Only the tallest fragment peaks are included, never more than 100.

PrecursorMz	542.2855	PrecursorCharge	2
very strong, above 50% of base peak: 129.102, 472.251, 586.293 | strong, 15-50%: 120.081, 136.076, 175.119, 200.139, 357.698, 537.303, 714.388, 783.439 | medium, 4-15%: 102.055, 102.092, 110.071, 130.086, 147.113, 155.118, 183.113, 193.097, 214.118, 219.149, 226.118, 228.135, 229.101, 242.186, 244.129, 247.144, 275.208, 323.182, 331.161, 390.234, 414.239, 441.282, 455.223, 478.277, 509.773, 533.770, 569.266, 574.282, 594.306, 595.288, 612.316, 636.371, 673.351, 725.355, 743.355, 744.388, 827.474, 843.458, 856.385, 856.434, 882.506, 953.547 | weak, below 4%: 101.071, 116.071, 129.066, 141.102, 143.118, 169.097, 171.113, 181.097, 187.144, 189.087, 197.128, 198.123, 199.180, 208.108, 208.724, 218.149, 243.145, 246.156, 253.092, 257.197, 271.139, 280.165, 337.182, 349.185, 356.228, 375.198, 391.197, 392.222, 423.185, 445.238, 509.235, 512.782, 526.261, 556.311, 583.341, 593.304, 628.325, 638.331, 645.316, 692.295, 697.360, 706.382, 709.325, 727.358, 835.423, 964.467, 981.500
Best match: C[Pyro-carbamidomethyl]LIKNPAER (0.75)
Measured neutral mass: 1082.556 Da
Marked peaks:
  175.119 y1
  375.198 y3
  472.251 y4
  586.293 y5
  714.388 y6
  357.698 y6^2+
  827.474 y7
  414.239 y7^2+
  612.316 b5
  455.223 b8^2+
  569.266 y5-17
  697.360 y6-17
  349.185 y6-17^2+
  594.306 b5-18
  595.288 b5-17
  229.101 a2
  533.770 prec-17^2+
  356.228 internal-IKN
  102.055 imm(E)

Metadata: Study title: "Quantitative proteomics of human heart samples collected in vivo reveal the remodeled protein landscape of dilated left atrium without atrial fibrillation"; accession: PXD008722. Origin (species): Homo sapiens. The sample: material: right atrium biopsy; clinical group: mitral valve regurgitation; fraction: 10. Digested with trypsin. The fragmentation method was HCD, and the measurements were made on Q Exactive.